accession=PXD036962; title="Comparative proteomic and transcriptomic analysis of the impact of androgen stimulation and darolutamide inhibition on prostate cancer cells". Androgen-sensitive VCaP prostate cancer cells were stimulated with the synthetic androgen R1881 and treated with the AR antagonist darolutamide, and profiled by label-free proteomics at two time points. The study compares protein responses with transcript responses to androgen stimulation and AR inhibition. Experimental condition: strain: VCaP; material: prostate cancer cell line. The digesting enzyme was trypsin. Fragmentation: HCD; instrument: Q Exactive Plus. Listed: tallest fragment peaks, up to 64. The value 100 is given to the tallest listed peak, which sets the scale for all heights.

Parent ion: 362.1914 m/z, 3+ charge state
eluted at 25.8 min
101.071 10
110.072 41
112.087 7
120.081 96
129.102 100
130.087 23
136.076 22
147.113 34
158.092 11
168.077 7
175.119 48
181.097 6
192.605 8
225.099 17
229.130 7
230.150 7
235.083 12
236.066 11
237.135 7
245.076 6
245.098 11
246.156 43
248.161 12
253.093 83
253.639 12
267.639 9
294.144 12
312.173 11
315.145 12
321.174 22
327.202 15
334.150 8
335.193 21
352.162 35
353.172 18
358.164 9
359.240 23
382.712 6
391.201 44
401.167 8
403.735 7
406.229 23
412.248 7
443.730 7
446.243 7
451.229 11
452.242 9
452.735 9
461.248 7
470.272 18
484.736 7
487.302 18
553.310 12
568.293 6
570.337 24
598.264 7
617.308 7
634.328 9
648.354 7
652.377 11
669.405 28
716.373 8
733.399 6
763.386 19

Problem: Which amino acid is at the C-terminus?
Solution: R, arginine.

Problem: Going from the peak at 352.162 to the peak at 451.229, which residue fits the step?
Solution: The match is valine (V): gap 99.067, residue mass 99.068.

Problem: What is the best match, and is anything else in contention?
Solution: VDHVM(ox)QLAR (99%)

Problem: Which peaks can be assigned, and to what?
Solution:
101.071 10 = imm Q
110.072 41 = imm H
112.087 7 = imm R-NH3
120.081 96 = none
129.102 100 = none
130.087 23 = none
136.076 22 = none
147.113 34 = none
158.092 11 = y1-NH3
168.077 7 = none
175.119 48 = y1
181.097 6 = none
192.605 8 = none
225.099 17 = none
229.130 7 = y2-NH3
230.150 7 = none
235.083 12 = none
236.066 11 = none
237.135 7 = none
245.076 6 = none
245.098 11 = none
246.156 43 = y2
248.161 12 = none
253.093 83 = none
253.639 12 = none
267.639 9 = none
294.144 12 = none
312.173 11 = none
315.145 12 = none
321.174 22 = none
327.202 15 = none
334.150 8 = b3-H2O
335.193 21 = none
352.162 35 = b3
353.172 18 = none
358.164 9 = none
359.240 23 = y3
382.712 6 = none
391.201 44 = none
401.167 8 = none
403.735 7 = none
406.229 23 = none
412.248 7 = none
443.730 7 = none
446.243 7 = none
451.229 11 = b4
452.242 9 = none
452.735 9 = none
461.248 7 = none
470.272 18 = y4-NH3
484.736 7 = y8-NH3++
487.302 18 = y4
553.310 12 = none
568.293 6 = none
570.337 24 = y5-CH4SO
598.264 7 = b5
617.308 7 = y5-NH3
634.328 9 = y5
648.354 7 = none
652.377 11 = none
669.405 28 = y6-CH4SO
716.373 8 = y6-NH3
733.399 6 = y6
763.386 19 = none

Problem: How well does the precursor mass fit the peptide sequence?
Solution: Calc. m/z 362.1904, error +2.6 ppm.